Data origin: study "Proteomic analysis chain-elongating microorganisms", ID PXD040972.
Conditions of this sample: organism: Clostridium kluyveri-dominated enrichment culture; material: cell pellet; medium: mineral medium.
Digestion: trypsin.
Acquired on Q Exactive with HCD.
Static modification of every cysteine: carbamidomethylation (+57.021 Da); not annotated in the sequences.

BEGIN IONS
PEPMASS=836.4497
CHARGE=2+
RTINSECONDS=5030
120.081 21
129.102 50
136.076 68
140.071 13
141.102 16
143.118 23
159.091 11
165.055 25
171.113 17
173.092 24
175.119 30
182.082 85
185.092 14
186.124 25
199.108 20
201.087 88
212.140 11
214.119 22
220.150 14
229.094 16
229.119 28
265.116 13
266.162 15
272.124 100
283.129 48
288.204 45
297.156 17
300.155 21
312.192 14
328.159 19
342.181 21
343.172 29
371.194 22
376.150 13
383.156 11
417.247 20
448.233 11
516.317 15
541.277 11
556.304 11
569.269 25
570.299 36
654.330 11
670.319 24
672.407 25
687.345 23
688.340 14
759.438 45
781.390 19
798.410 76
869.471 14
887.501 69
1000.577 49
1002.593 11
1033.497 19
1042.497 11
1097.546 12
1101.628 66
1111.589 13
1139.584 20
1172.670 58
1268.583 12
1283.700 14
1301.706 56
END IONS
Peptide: AEAVEATLQSGVVEIR
How sure: very high, 99%
PTMs: none
Elemental formula: C71H122N20O26
Error: +0.6 ppm
Share of listed intensity explained: 45%
Bond coverage: 13 of 15
Observed mass: 1670.885 Da
Fragment annotation:
AV-28 internal: 143.118
AV internal: 171.113
a2: 173.092
y1: 175.119
b2: 201.087
VE internal: 229.119
b3: 272.124
y2: 288.204
EAV internal: 300.155
b4: 371.194
y3: 417.247
y4: 516.317
y6: 672.407
y7: 759.438
y8: 887.501
y9: 1000.577
y10: 1101.628
y11: 1172.670
y12-18: 1283.700
y12: 1301.706